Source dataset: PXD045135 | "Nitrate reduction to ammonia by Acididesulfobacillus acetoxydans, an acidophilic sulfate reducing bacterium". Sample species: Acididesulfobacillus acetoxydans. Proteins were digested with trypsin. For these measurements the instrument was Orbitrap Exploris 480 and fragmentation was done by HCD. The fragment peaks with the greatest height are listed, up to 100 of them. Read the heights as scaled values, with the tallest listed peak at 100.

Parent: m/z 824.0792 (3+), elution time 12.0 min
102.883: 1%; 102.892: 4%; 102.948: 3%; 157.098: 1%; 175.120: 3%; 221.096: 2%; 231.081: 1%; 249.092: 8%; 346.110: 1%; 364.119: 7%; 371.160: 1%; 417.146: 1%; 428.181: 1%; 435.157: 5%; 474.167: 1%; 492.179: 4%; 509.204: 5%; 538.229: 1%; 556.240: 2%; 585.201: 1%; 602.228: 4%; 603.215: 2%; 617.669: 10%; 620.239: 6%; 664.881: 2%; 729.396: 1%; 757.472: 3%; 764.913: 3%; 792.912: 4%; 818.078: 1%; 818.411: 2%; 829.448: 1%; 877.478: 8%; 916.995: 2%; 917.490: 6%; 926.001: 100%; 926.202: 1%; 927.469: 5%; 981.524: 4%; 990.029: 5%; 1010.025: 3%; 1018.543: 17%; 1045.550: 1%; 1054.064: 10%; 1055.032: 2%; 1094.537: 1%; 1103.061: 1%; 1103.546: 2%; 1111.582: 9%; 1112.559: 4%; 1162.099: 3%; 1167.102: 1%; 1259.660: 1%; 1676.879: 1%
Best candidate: M[Oxidation]TDAGQPPQAEATRQDVLGANKR
Probability: 0.99
Mods: oxidation on M1; Molecular formula: C100H168N34O37S; Theoretical neutral mass: 2469.2030 Da; Precursor mass error: +5.2 ppm; Intensity explained: 82%; From protein: Glycoside hydrolase superfamily (DEACI_0510, A0A8S0XAI4); Location: 36-58; Taxon: Acididesulfobacillus acetoxydans; Measured neutral mass: 2469.216 Da
Peak identities: 926.00 [y17²⁺], 1018.54 [y19²⁺], 1054.06 [y20²⁺], 1111.58 [y21²⁺], 877.48 [y16²⁺], 249.09 [b2], 364.12 [b3], 620.24 [b6], 917.49 [y17-NH3²⁺], 435.16 [b4], 990.03 [y18²⁺], 602.23 [b6-H2O], 492.18 [b5], 981.52 [y18-NH3²⁺], 175.12 [y1], 757.47 [y7], 764.91 [y14²⁺], 1162.10 [y22²⁺], 1010.03 [y19-NH3²⁺], 221.10 [a2], 818.41 [prec-NH3³⁺], 556.24 [b6-CH4SO], 917.00 [y17-H2O²⁺], 603.22 [b6-NH3], 664.88 [y12²⁺], 1103.06 [y21-NH3²⁺], 474.17 [b5-H2O], 371.16 [b4-CH4SO], 818.08 [prec-H2O³⁺], 428.18 [b5-CH4SO], 346.11 [b3-H2O], 417.15 [b4-H2O], 729.40 [y13²⁺], 1045.55 [y20-NH3²⁺], 231.08 [b2-H2O]